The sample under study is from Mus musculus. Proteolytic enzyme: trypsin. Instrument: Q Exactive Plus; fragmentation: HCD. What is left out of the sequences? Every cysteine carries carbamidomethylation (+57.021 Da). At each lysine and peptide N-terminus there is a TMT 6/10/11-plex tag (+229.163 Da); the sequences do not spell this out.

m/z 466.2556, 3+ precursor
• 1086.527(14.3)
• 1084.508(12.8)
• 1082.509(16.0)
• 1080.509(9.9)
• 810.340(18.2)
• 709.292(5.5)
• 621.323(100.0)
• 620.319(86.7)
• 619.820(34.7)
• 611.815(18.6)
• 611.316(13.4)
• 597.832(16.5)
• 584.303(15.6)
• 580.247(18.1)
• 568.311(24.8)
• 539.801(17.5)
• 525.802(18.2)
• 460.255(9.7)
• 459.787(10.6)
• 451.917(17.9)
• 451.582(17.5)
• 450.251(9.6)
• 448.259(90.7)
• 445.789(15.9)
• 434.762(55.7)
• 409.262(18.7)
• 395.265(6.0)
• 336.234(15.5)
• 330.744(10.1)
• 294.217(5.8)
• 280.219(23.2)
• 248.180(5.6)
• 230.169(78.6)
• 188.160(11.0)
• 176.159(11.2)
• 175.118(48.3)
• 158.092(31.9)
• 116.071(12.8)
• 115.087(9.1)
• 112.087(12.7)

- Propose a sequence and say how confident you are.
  {"KTETCGSR": 0.99}

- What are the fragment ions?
  imm. R-NH3 112.09; y1-NH3 158.09; y1 175.12; tag ion 230.17; b1++ 294.22; b3++ 409.26; b4++ 459.79; p-H2O+++ 460.26; b5++ 539.80; b6++ 568.31; y5 580.25; y6 709.29; y7 810.34

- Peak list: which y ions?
  y1, y5, y6 and y7.

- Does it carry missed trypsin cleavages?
  1 found, after K1.